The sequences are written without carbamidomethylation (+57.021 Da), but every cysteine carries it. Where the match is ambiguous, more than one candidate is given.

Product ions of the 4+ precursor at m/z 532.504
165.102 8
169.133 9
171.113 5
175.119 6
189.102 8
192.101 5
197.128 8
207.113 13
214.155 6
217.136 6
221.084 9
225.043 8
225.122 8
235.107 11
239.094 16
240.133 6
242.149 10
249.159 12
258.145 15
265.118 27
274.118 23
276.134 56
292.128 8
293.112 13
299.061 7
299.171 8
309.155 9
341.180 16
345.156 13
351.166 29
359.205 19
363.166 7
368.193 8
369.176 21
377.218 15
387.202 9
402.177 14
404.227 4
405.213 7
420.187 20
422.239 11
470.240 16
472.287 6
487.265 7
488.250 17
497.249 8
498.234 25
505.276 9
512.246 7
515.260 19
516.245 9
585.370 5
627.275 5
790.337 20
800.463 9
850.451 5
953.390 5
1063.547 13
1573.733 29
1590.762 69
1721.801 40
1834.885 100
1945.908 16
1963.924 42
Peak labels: y(1) at 175.119, y(6) at 850.451, y(12) at 1590.762, y(13) at 1721.801, y(14) at 1834.885, y(15) at 1963.924, b(2) at 293.112, y(12)-NH3 at 1573.733, y(15)-H2O at 1945.908, a(2) at 265.118
First choice: YELMPNEERDRVEYQR
Conf.: fairly high
Lower-ranked matches: none found
Modifications: none | Molecular formula: C90H139N27O31S | Monoisotopic mass: 2125.9851 Da | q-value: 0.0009 | Protein: DUF4806 domain-containing protein (C28C12.12, Q95QT5) | Position in protein: 147-162 | Precursor neutral mass: 2125.987 Da | Order not fixed by the main ion series: P5-D10, R11-Q15

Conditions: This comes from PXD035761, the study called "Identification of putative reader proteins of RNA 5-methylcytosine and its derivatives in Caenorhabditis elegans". Source species: Caenorhabditis elegans. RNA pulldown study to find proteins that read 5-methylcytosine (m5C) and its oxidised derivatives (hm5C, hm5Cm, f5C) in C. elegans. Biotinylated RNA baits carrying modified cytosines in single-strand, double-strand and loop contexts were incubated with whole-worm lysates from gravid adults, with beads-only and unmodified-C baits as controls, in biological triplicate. The sample: material: whole worm lysate, RNA bait pulldown; time: gravid adult; medium: NGM plates with E. coli HB101. The protein sample was treated with trypsin for digestion. Run on Q Exactive. The peak lists were processed by MaxQuant, which moves fragments of known charge to their 1+ m/z.